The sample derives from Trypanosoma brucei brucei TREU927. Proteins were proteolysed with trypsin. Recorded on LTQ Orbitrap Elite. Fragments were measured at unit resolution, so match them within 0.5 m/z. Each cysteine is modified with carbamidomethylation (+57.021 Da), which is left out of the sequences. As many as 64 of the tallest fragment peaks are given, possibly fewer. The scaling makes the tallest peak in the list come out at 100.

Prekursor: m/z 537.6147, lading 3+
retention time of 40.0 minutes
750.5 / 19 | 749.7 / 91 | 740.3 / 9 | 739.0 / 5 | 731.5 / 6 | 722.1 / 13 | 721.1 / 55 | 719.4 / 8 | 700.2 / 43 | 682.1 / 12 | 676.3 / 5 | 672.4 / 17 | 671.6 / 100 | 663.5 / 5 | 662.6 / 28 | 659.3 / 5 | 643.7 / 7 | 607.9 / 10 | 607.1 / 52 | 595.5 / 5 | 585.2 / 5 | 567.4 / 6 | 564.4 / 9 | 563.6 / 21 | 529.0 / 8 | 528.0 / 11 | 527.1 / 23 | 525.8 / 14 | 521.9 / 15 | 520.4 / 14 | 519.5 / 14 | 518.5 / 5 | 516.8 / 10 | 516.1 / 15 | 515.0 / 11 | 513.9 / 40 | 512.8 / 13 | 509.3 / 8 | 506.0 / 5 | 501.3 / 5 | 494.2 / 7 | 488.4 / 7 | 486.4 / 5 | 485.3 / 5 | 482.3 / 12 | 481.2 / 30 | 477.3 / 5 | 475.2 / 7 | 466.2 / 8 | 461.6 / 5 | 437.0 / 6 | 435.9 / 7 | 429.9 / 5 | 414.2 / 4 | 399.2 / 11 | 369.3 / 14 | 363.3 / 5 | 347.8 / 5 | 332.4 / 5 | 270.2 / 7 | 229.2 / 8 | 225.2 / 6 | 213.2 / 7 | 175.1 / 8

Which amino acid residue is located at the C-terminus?
Arginine [R].

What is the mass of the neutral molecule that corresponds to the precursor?
That works out to 1609.822 Da: (m/z − 1.00728) × 3.

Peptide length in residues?
Its length is 15 residues.

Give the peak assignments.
[(175.1, "y1"), (270.2, "b3"), (369.3, "y3"), (399.2, "b4"), (481.2, "y13+++"), (485.3, "y8++"), (513.9, "y9++"), (563.6, "y10++"), (567.4, "b6-H2O"), (585.2, "b6"), (595.5, "y5"), (607.1, "y11++"), (671.6, "y12++"), (721.1, "y13++"), (749.7, "y14++")]

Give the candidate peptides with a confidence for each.
LGVESVGCDVLLGHR
Conf.: 0.99
Lower-ranked matches: none close

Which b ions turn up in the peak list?
b3, b4 and b6.

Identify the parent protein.
Uncharacterized protein (Tb04.26G5.310, Q585J7), residues 318 to 332.

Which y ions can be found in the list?
y1, y3, y5, y8, y9, y10, y11, y12, y13 and y14.

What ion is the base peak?
Ion y12++ is the peak at m/z 671.6: the last 12 residues (ESVGCDVLLGHR), charge 2+.